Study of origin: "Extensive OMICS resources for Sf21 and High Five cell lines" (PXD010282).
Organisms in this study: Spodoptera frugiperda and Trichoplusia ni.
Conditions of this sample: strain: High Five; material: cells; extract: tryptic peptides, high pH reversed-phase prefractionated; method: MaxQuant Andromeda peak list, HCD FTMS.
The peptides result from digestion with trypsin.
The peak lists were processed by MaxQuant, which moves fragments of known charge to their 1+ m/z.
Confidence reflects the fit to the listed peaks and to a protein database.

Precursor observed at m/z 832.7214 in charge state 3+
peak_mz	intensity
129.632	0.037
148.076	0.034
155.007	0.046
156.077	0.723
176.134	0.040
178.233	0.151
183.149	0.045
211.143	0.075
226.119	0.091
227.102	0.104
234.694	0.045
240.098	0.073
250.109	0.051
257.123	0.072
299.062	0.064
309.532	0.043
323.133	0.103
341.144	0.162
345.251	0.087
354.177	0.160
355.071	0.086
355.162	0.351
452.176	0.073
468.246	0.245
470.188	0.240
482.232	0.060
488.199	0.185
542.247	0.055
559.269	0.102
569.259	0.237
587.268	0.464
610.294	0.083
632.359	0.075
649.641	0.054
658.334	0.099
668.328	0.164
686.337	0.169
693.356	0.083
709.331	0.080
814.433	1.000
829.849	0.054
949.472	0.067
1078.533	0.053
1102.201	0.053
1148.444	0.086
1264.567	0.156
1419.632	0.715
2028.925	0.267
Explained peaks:
ion	m/z
y1 +H	156.077
y6	709.331
y6^2+	355.162
y13	1419.632
y18	2028.925
b2 +LP	211.143
b4 +EQ	468.246
b6 +PQ	693.356
b8 +QQ	949.472
y15-17^2+	829.849
a2	183.149
internal-QPQ	354.177
internal-PQQQQ	610.294
Putative peptide: LPEQPQQQQPGGQQQDHDTTVH [highly likely]
Molecular formula: C103H158N34O39
Calculated monoisotopic mass: 2495.1425 Da
Share of listed intensity explained: 39%
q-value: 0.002
Protein match: Insulin-like growth factor 2 mRNA-binding protein 1 isoform X1 (LOC113494044, A0A7E5VI30)
Cleavage: one end was not made by the enzyme
Order not fixed by the main ion series: L1-P2, E3-Q4, P5-Q6, P10-D16, H17-V21